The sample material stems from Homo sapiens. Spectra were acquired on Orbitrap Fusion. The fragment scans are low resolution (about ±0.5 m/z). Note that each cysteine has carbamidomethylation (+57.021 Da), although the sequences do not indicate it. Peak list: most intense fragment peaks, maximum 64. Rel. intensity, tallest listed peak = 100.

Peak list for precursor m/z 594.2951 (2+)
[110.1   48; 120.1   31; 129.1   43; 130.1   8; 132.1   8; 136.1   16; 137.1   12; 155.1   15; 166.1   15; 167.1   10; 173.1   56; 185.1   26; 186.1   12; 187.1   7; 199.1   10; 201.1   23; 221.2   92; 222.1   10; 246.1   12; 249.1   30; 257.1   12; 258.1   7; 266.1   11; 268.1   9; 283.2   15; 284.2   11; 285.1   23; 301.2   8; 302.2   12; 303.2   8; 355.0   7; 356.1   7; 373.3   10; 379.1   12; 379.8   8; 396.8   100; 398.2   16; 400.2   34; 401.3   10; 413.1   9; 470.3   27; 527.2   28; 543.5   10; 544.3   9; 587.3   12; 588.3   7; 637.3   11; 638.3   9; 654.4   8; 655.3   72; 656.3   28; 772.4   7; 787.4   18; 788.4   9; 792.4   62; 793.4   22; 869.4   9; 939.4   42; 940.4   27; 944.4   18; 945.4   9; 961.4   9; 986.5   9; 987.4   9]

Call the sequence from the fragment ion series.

The precursor ion at m/z 594.2951 carries charge 2+, so its neutral mass is 1186.576 Da.

y ladder, read from the C-terminal end, beginning with water plus a proton (19.018):
y? 185.1: +166.1 = an unresolved gap
y? 284.2: +99.1 = V
y? 398.2: +114.0 = N
y? 527.2: +129.0 = E
y? 655.3: +128.1 = K/Q
y? 792.4: +137.1 = H
y? 939.4: +147.0 = F
The whole peptide (MH+) lies 248.2 above the last y ion, matching a gap (could be F + T, or M(+15.99) + T, in either order)

Putting the steps together: <248.2>FH(K/Q)ENV<166.1>. This is not a full sequence.

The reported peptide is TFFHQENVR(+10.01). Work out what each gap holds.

248.2 = TF (calculated 248.116)
166.1 = R(+10.01) (calculated 166.109)
Total: 1186.576 Da calculated, 1186.576 Da from the precursor.

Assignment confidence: 99%
What each peak is: imm H (110.1), imm F (120.1), y1 (185.1), a2 (221.2), b2 (249.1), y2-H2O (266.1), y2 (284.2), y6^2 (396.8), y3 (398.2), y7^2 (470.3), y4 (527.2), y5-H2O (637.3), y5 (655.3), y5+i (656.3), b6-H2O (772.4), y6 (792.4), y6+i (793.4), y7 (939.4), y7+i (940.4), b8-NH3 (986.5)